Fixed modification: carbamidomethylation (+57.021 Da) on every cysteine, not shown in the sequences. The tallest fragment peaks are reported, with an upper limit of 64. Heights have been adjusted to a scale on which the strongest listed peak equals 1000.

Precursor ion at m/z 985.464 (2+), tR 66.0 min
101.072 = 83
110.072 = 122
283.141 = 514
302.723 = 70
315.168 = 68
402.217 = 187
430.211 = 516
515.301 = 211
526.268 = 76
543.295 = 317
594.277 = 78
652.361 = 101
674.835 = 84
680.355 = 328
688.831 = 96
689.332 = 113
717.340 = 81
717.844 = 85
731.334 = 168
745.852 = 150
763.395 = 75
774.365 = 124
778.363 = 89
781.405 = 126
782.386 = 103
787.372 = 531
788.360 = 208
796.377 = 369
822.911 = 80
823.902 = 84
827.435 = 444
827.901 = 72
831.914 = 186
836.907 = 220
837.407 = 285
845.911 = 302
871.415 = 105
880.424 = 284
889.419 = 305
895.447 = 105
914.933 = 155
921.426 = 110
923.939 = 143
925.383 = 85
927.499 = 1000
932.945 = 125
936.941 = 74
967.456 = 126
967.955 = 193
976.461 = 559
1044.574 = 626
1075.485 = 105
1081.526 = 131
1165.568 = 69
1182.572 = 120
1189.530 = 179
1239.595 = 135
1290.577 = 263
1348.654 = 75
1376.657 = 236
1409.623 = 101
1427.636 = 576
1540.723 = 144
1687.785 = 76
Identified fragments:
594.28: y7
731.33: y8
788.36: y9
1075.49: y11
1189.53: y12
1290.58: y13
1427.64: y14
1540.72: y15
1687.79: y16
936.94: y18++
283.14: b3
430.21: b4
543.30: b5
680.36: b6
781.41: b7
895.45: b8
1081.53: b9
1182.57: b10
1239.60: b11
1376.66: b12
688.83: b12++
717.34: b13++
745.85: b14++
796.38: b15++
845.91: b16++
932.95: b18++
1409.62: y14-H2O
526.27: b5-NH3
763.40: b7-H2O
787.37: b15-H2O++
836.91: b16-H2O++
880.42: b17-H2O++
923.94: b18-H2O++
402.22: a4
515.30: a5
652.36: a6
1348.65: a12
976.46: p-H2O++
315.17: internal-GGTV
101.07: immonium Q
110.07: immonium H
689.33: b12++ M+1
717.84: b13++ M+1
837.41: b16-H2O++ M+1
Best match: PGQFIHTNWTGHGGTVSSS [0.99]
Chemical formula: C86H124N26O28
Theoretical neutral mass: 1968.9078 Da
Share of listed intensity explained: 68%
Taxon: Homo sapiens
Observed mass: 1968.913 Da

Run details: The sample originates from Homo sapiens. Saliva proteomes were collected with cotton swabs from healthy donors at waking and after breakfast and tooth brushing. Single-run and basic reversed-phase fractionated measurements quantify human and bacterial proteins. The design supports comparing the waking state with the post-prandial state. The sample: material: saliva; clinical group: healthy; fraction: 4. Frag. method: HCD.